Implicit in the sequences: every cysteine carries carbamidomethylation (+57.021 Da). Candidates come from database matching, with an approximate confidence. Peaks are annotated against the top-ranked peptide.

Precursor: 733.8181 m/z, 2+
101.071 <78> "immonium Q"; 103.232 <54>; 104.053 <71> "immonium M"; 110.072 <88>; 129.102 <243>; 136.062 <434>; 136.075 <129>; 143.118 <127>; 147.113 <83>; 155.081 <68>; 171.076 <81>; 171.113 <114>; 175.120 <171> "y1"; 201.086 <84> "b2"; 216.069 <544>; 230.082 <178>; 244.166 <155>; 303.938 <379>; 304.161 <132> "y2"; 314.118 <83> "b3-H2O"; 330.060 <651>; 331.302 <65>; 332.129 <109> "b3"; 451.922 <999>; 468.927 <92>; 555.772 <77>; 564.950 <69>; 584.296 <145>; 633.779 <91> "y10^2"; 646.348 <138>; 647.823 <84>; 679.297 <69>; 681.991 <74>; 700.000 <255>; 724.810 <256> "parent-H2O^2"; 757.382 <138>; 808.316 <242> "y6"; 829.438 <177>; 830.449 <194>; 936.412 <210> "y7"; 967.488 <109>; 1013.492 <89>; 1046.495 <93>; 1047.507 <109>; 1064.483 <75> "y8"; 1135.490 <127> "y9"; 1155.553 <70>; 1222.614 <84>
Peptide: EAMAQKEDMEER (prob. 99%)
Calculated mass: 1465.6177 Da; Precursor mass error: +2.7 ppm; Matched intensity: 21%; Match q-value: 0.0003

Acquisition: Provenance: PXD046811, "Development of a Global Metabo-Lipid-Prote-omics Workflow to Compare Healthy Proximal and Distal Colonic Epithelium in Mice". The sample comes from Mus musculus. The sample: genotype: wild type; health: healthy. Proteins were cut into peptides with trypsin. The peptide ions were fragmented by HCD; the mass spectrometer was Q Exactive HF-X.